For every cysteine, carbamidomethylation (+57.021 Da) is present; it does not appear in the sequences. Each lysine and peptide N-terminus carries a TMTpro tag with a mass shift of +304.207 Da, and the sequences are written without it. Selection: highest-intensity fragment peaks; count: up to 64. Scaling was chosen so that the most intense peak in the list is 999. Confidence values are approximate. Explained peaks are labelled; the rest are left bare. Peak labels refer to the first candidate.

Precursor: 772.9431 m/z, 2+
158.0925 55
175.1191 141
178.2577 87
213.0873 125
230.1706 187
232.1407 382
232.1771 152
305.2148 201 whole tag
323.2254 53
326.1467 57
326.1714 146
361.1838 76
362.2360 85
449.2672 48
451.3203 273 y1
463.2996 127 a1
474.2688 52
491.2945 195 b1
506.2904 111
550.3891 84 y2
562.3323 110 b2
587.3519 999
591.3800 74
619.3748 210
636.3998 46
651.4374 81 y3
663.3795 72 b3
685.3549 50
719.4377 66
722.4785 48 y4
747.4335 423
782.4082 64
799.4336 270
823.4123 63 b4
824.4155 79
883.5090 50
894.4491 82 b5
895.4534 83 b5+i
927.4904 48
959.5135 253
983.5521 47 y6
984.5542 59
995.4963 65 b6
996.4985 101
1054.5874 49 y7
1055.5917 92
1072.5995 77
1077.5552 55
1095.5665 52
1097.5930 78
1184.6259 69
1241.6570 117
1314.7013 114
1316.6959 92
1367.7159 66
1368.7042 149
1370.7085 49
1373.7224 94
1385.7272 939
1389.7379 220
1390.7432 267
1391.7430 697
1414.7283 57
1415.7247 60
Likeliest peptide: WATCATVK
Confidence: high
Modifications: only the fixed ones; Elemental formula: C57[13C]14H115N13[15N]4O18S; Calculated monoisotopic mass: 1543.8678 Da; Mass error: +2.5 ppm; Share of listed intensity explained: 17%; Cleavages seen: 7 of 7; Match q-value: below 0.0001; From protein: Titin (Ttn, A2ASS6)
Probably co-isolated: GSGLQPDLIEGR, 2+, precursor 773.44. Ions: y1 175.1191, y2 232.1407, y3 361.1838, b2 449.2672, y4 474.2688, b3 506.2904, y5 587.3519, b4 619.3748, b5 747.4335, y7 799.4336, y8 927.4904, b7 959.5135, b8 1072.5995, y10 1097.5930, y11 1184.6259

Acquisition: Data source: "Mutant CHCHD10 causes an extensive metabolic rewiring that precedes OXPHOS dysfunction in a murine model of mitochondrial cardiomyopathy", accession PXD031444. The biological source of the sample is Mus musculus. Experimental condition: material: heart. Cleavage enzyme: trypsin. Acquisition: HCD on Orbitrap Fusion Lumos.